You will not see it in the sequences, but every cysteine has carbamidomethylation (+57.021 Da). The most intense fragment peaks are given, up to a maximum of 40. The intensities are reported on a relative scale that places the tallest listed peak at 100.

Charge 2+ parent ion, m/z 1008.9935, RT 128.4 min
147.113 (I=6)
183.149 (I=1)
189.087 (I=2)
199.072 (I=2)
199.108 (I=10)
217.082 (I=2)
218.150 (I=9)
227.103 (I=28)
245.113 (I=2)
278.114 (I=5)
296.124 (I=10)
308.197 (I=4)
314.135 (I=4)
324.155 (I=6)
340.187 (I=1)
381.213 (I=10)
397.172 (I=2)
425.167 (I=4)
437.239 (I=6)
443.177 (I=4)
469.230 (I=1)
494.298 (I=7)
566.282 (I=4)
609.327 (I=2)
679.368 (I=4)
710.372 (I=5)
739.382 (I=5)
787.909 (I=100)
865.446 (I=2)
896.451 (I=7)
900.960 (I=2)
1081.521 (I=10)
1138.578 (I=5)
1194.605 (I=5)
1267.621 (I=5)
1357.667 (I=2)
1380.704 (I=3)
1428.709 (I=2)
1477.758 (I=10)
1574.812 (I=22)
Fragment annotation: y1+ = 147.11, a2+ = 189.09, b2-H2O+ = 199.07, int PE-CO = 199.11, b2+ = 217.08, y2+ = 218.15, int PE = 227.10, b3-H2O+ = 296.12, int PPL = 308.20, b3+ = 314.14, int PEP = 324.16, int PLE = 340.19, y3+ = 381.21, b4-H2O+ = 425.17, int EPPL = 437.24, b4+ = 443.18, int PLEE = 469.23, y4+ = 494.30, int PPLEE = 566.28, y5+ = 609.33, int PPLEEL = 679.37, y6+ = 710.37, y12++ = 739.38, y13++ = 787.91, y7+ = 896.45, y15++ = 900.96, y9+ = 1138.58, y10+ = 1267.62, y11+ = 1380.70, y12+ = 1477.76, y13+ = 1574.81
Candidates:
* ESPEPPLEELWTDIYAK [0.99]
PTMs: none; Elemental formula: C93H137N19O31; Calculated monoisotopic mass: 2015.9728 Da; Matched intensity: 90%; Order not shown by the fragments: E1-S2, E9-L10

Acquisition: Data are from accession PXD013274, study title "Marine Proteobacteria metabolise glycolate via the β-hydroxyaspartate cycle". Derived from Paracoccus denitrificans PD1222. Sample details: strain: PD1222; material: cells; time: mid-exponential phase; extract: SDS lysate, tryptic peptides (SP3). Protease: trypsin. Recorded on Q Exactive.